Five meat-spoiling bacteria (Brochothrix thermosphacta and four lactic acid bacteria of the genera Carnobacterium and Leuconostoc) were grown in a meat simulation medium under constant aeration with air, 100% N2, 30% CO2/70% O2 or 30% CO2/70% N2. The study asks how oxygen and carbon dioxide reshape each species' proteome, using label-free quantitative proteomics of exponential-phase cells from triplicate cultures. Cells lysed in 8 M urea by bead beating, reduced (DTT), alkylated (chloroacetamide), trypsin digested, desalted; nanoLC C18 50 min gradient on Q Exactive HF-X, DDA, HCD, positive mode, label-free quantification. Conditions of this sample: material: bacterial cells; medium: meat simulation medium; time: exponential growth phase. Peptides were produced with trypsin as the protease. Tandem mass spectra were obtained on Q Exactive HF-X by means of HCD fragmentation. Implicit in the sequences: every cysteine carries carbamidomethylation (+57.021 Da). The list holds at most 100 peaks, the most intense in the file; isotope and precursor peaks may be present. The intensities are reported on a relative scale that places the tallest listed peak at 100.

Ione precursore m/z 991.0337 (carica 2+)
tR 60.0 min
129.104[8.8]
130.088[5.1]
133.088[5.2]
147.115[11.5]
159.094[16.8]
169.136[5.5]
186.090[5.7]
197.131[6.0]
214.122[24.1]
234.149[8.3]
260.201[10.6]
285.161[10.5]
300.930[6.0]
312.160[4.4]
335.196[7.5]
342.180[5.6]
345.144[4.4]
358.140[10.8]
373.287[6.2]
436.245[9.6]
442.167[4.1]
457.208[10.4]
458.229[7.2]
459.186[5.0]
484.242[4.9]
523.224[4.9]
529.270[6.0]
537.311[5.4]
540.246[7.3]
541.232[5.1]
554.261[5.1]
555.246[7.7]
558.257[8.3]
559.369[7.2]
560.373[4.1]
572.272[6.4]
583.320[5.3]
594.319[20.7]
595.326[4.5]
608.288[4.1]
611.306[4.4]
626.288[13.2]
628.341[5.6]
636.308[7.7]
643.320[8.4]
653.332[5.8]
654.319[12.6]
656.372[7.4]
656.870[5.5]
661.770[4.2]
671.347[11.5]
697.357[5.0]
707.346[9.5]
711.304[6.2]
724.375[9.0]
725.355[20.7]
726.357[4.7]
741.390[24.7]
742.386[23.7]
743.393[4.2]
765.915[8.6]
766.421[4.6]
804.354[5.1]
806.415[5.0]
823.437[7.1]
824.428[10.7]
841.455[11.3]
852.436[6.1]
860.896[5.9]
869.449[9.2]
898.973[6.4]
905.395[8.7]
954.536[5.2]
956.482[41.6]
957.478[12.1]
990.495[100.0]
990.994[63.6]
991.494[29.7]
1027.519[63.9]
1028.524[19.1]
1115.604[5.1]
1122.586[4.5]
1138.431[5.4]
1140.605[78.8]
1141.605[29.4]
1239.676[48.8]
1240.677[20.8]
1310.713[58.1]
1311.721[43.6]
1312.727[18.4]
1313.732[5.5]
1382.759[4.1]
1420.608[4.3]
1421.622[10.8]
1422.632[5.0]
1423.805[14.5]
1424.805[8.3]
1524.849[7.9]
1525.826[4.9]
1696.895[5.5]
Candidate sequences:
1. VNAGDTLAVIASQFGTTTSK | 98%
Modifications: none | Formula: C85H141N23O31 | Mass error: +18.4 ppm | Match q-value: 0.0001 | Precursor neutral mass: 1980.053 Da | Residues whose order the peaks leave open: V1-N2, G15-T16
Assignments: 129.10 (y1-H2O); 130.09 (y1-NH3); 147.12 (y1); 186.09 (internal NA); 214.12 (b2); 234.15 (y2); 285.16 (b3); 335.20 (y3); 342.18 (b4); 345.14 (internal AGDT); 358.14 (internal NAGD); 436.25 (y4); 457.21 (b5); 540.25 (b6-H2O); 541.23 (b6-NH3); 558.26 (b6); 594.32 (y6); 595.33 (y6 isotope); 653.33 (b7-H2O); 654.32 (b7-NH3); 671.35 (b7); 724.38 (b8-H2O); 725.36 (b8-NH3); 726.36 (b8-NH3 isotope); 741.39 (y7); 823.44 (b9-H2O); 824.43 (b9-NH3); 841.46 (b9); 869.45 (y8); 954.54 (b10); 956.48 (y9); 957.48 (y9 isotope); 1027.52 (y10); 1028.52 (y10 isotope); 1122.59 (y11-H2O); 1140.61 (y11); 1141.61 (y11 isotope); 1239.68 (y12); 1240.68 (y12 isotope); 1310.71 (y13); 1311.72 (y13 isotope); 1312.73 (y13 2nd isotope); 1313.73 (y13 3rd isotope); 1423.81 (y14); 1424.81 (y14 isotope); 1524.85 (y15); 1696.90 (y17)